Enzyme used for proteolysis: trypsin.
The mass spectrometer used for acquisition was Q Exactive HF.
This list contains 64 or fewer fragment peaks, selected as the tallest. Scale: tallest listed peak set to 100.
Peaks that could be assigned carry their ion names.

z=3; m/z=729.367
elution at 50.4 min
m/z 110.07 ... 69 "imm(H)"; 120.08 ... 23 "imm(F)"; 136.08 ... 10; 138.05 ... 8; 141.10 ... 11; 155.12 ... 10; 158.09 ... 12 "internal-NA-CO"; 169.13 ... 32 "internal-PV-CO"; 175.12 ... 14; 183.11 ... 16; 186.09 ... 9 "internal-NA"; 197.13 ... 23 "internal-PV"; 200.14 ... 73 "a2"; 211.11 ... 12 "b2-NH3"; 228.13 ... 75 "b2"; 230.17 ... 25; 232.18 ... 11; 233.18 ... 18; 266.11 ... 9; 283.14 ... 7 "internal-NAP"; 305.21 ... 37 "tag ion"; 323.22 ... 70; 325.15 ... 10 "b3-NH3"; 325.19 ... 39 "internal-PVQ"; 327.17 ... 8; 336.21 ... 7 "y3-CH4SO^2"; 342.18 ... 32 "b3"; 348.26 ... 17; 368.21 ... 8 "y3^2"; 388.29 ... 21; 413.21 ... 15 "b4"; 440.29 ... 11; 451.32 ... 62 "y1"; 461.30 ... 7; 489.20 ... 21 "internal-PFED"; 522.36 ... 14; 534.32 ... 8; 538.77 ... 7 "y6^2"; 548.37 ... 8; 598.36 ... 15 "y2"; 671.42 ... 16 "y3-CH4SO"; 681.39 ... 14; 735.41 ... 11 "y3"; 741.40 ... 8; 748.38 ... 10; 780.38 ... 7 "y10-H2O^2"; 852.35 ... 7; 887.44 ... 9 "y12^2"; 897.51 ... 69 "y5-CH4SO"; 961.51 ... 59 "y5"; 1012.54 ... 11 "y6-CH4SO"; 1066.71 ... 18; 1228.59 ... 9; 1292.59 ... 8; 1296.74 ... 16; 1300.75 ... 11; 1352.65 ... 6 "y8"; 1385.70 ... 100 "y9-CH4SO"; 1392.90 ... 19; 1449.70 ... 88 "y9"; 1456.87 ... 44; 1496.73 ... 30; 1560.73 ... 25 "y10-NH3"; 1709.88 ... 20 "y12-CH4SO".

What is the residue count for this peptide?
It contains 16 residues.

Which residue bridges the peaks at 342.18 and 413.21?
The separation is 71.03, consistent with alanine (A) at residue mass 71.04.

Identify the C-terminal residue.
Lysine, written K.

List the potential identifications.
1. NLNAPVQPFEDPEHM[Oxidation]K[TMTpro] 99%

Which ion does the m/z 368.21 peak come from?
m/z 368.21: y3^2, the last 3 residues (HMK), charge 2+.

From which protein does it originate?
Prolow-density lipoprotein receptor-related protein 1 (Lrp1, G3V928), residues 2220 to 2235.